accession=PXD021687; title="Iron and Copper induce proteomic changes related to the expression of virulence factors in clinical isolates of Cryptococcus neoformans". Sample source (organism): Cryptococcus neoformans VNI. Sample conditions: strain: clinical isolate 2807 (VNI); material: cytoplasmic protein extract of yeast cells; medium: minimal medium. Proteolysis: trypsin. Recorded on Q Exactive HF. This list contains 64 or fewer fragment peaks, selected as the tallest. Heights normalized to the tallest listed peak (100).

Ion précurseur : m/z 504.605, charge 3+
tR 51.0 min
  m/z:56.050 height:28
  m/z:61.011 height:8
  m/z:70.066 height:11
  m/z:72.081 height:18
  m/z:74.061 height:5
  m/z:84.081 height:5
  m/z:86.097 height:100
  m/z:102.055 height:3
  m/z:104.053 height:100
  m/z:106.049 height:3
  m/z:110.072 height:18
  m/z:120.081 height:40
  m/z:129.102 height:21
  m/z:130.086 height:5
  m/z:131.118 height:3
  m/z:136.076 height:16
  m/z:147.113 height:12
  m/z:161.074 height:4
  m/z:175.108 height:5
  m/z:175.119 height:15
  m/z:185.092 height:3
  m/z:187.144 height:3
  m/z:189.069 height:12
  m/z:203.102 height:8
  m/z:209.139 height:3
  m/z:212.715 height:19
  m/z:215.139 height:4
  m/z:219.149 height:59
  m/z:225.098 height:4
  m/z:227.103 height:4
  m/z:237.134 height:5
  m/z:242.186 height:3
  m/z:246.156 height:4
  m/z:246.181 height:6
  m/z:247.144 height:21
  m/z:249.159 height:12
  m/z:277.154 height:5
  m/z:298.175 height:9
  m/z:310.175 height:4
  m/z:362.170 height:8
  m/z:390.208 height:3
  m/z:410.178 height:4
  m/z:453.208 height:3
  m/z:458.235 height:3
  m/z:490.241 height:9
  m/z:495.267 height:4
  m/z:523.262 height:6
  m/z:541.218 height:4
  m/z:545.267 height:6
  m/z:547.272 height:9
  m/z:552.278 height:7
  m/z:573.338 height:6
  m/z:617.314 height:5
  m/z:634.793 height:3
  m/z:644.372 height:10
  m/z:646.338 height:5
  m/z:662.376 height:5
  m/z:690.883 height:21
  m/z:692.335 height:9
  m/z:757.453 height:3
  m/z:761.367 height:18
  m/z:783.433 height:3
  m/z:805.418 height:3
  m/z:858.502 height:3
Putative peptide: MGGASHITIAANAGIK
Conf.: 0.99
Modifications: none | Theoretical neutral mass: 1510.7926 Da | Bonds covered: 8 of 15 | Protein: Chlorophyll synthesis pathway protein BchC (CNAG_01558, J9VU15) | Location: 185-200 | Species: Cryptococcus neoformans
Assigned peaks: y1 = 147.113, y1++ = 74.061, y6 = 573.338, y7 = 644.372, y8 = 757.453, y9 = 858.502, y14++ = 662.376, y15++ = 690.883, b2 = 189.069, b6 = 541.218, y1-H2O = 129.102, y1-NH3 = 130.086, y2-H2O = 242.186, a2 = 161.074, immonium K-NH3 = 84.081, immonium L/I = 86.097, immonium M = 104.053, immonium H = 110.072